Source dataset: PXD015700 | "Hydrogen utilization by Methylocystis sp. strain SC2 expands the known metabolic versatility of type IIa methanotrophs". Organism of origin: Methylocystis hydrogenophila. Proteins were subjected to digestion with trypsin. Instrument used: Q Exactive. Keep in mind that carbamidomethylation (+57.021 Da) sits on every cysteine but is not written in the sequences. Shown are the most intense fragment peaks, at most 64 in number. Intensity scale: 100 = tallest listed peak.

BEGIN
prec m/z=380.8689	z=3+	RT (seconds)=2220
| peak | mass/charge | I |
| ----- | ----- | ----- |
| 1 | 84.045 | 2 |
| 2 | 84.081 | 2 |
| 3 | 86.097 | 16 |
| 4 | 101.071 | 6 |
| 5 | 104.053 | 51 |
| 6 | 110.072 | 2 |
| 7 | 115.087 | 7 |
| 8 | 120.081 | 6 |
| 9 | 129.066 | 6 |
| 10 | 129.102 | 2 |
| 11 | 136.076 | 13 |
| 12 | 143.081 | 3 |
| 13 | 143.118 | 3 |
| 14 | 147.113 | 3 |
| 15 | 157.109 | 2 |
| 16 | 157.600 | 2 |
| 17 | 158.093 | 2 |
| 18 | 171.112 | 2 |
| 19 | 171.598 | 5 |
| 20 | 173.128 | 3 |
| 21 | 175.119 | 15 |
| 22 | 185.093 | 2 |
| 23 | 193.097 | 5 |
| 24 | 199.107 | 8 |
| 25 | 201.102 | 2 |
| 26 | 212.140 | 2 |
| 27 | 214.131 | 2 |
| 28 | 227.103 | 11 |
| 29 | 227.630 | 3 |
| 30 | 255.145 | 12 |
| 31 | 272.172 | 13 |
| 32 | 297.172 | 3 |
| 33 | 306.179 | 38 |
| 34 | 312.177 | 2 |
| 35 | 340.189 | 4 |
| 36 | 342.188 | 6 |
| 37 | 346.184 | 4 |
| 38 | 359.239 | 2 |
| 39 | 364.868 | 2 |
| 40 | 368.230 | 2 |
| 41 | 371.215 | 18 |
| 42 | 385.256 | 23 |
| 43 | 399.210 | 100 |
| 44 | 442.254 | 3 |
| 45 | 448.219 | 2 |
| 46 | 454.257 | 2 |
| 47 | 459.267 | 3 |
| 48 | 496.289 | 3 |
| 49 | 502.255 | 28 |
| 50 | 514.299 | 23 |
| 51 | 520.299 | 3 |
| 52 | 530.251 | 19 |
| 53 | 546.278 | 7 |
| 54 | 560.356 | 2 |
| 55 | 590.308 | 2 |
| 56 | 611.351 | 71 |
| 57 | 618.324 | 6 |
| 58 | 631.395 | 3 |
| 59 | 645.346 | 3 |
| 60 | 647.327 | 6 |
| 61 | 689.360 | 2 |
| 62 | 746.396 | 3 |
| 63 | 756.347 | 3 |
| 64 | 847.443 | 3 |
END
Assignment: RGQGMPELPR
Conf.: 99%
Molecular formula: C47H81N17O14S
Theoretical neutral mass: 1139.5870 Da
Mass error: -1.8 ppm
Matched intensity: 79%
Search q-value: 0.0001
Protein: Probable periplasmic serine endoprotease DegP-like (F7D13_16160, A0ABX6EM27)
Residues: 88-97
Residues the ladder does not order: R1-G2
Annotation: imm. E-H2O at 84.045, imm. L/I at 86.097, imm. Q at 101.071, imm. M at 104.053, y1-H2O at 157.109, y1-NH3 at 158.093, b3++ at 171.598, y1 at 175.119, PE-CO internal at 199.107, b2 at 214.131, PE internal at 227.103, y2-NH3 at 255.145, y2 at 272.172, y5-H2O++ at 297.172, y5++ at 306.179, PEL internal at 340.189, b3 at 342.188, y3-NH3 at 368.230, a4 at 371.215, y3 at 385.256, b4 at 399.210, y4-H2O at 496.289, a5 at 502.255, y4 at 514.299, b5 at 530.251, y5 at 611.351, b7 at 756.347